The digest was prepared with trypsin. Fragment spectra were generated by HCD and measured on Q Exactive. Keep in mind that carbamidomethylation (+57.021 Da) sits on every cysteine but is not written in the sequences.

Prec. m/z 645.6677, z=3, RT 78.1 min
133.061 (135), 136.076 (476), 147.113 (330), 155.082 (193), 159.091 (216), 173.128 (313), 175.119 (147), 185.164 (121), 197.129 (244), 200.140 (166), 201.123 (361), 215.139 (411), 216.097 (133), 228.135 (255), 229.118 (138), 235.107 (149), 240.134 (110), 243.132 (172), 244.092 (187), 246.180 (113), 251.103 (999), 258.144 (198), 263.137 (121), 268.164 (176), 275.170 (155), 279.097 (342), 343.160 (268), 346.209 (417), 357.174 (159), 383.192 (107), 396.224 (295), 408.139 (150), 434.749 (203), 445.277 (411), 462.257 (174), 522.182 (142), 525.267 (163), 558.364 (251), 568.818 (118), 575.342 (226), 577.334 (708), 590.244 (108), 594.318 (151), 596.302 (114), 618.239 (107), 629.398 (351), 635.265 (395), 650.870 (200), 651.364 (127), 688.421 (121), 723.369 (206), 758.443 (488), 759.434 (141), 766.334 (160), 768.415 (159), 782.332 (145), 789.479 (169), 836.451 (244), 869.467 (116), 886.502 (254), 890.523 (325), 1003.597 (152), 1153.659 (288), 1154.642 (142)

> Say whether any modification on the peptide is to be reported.
No modification to report.

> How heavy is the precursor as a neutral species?
1933.981 Da [(m/z − 1.00728) × 3].

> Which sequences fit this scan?
DYENLFPGLQEAIVAQK (secure, 99%)

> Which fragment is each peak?
Y immonium	136.076
y1	147.113
int. PG	155.082
int. NL-CO	200.140
int. EN-CO	216.097
int. NL	228.135
int. EN	244.092
a2	251.103
y2-NH3	258.144
int. PGL	268.164
y2	275.170
b2	279.097
y3	346.209
int. ENL	357.174
int. PGLQ	396.224
b3	408.139
y8-H2O^2+	434.749
y4	445.277
b4	522.182
int. PGLQE	525.267
y5	558.364
y11-NH3^2+	568.818
y11^2+	577.334
int. PGLQEA	596.302
b5-NH3	618.239
y6	629.398
b5	635.265
y12^2+	650.870
y7	758.443
b6	782.332
y8-NH3	869.467
y8	886.502
y11	1153.659